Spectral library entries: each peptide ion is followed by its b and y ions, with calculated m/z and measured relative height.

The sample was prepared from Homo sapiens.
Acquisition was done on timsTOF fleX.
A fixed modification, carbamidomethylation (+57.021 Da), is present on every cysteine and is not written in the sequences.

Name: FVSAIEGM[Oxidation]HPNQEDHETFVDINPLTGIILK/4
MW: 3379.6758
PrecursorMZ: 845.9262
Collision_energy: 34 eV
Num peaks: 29
187.144 3 y3²⁺
247.144 16 b2
405.213 24 b4
427.789 54 y8²⁺
484.811 58 y9²⁺
486.365 11 y4
518.297 25 b5
541.353 19 y10²⁺
543.386 39 y5
644.434 36 y6
647.340 14 b6
704.361 17 b7
757.518 25 y7
851.397 13 b8
854.571 100 y8
919.394 20 b16²⁺
968.614 30 y9
969.918 38 b17²⁺
988.456 7 b9
1043.452 34 b18²⁺
1081.698 19 y10
1085.508 16 b10
1091.573 4 y19²⁺
1092.986 12 b19²⁺
1150.500 46 b20²⁺
1196.725 10 y11
1207.042 17 b21²⁺
1264.063 29 b22²⁺
1295.793 3 y12

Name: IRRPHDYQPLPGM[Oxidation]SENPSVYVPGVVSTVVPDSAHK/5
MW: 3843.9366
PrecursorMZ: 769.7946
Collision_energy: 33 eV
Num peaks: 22
377.198 95 y7²⁺
442.241 21 y4
582.307 57 b9²⁺
638.849 79 b10²⁺
654.321 100 y6
696.878 75 y14²⁺
715.886 77 b12²⁺
746.412 37 y15²⁺
753.389 37 y7
775.432 40 b6
789.404 68 b13²⁺
832.920 45 b14²⁺
852.457 53 y8
897.441 58 b15²⁺
920.994 57 y18²⁺
953.505 50 y9
954.463 37 b16²⁺
969.520 59 y19²⁺
1026.542 41 y20²⁺
1040.537 72 y10
1096.039 55 b19²⁺
1177.571 40 b20²⁺

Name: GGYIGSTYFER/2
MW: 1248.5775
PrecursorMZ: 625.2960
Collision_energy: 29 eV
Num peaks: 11
278.114 7 b3
391.198 30 b4
448.219 38 b5
451.230 6 y3
535.251 35 b6
614.293 37 y4
715.341 48 y5
799.362 18 b8
802.373 83 y6
859.394 100 y7
972.479 59 y8

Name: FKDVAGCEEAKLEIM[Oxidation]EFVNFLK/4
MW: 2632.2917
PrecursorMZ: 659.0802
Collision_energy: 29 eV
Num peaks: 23
276.171 38 b2
391.198 25 b3
407.265 53 y3
490.266 47 b4
521.308 49 y4
522.265 100 y8²⁺
561.303 17 b5
618.325 9 b6
620.377 40 y5
643.328 48 y10²⁺
739.353 41 b13²⁺
767.445 52 y6
778.355 44 b7
795.895 41 b14²⁺
799.437 84 y13²⁺
863.958 56 y14²⁺
896.488 31 y7
907.398 45 b8
928.479 58 y15²⁺
1037.005 42 y17²⁺
1043.523 26 y8
1156.607 28 y9
1285.650 18 y10

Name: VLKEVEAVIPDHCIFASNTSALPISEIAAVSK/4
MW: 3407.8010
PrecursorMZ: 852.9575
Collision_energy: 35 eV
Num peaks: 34
333.213 19 y3
404.250 18 y4
475.287 17 y5
491.303 12 b9²⁺
507.795 78 y10²⁺
564.337 18 y11²⁺
569.366 14 b5
588.372 16 y6
693.896 31 y14²⁺
698.408 17 b6
717.414 17 y7
745.887 13 b13²⁺
769.445 18 b7
794.433 27 y16²⁺
802.429 12 b14²⁺
804.446 24 y8
868.514 26 b8
875.963 28 b15²⁺
911.482 9 b16²⁺
917.530 36 y9
954.998 16 b17²⁺
981.598 24 b9
1012.019 12 b18²⁺
1014.583 100 y10
1062.543 12 b19²⁺
1106.059 20 b20²⁺
1108.573 21 y21²⁺
1127.667 11 y11
1141.578 45 b21²⁺
1198.120 37 b22²⁺
1198.704 13 y12
1285.736 3 y13
1386.784 3 y14
1534.784 3 y29²⁺

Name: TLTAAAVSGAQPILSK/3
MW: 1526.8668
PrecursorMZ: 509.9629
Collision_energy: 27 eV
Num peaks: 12
458.261 54 b5
460.313 73 y4
529.298 14 b6
557.366 27 y5
628.366 54 b7
685.424 61 y6
715.398 100 b8
756.461 28 y7
813.483 12 y8
843.457 54 b10
900.515 93 y9
999.583 35 y10

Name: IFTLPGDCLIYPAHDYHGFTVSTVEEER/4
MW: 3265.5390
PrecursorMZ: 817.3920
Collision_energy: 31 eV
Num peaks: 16
261.160 41 b2
304.162 80 y2
362.207 53 b3
475.292 88 b4
572.344 41 b5
627.304 71 y11²⁺
661.315 39 y5
695.833 50 y12²⁺
762.363 24 y6
777.365 9 y13²⁺
849.395 36 y7
948.463 47 y8
987.453 50 y17²⁺
1049.511 28 y9
1068.985 100 y18²⁺
1125.527 48 y19²⁺

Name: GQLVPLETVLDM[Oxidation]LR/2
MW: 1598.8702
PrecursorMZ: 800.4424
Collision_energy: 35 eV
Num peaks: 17
299.171 38 b3
398.240 100 b4
435.238 21 y3
495.293 31 b5
550.265 21 y4
608.377 15 b6
663.349 43 y5
737.419 36 b7
762.418 30 y6
838.467 21 b8
863.466 5 y7
992.508 6 y8
1050.619 35 b10
1202.645 97 y10
1301.713 12 y11
1414.797 22 y12
1425.766 18 b13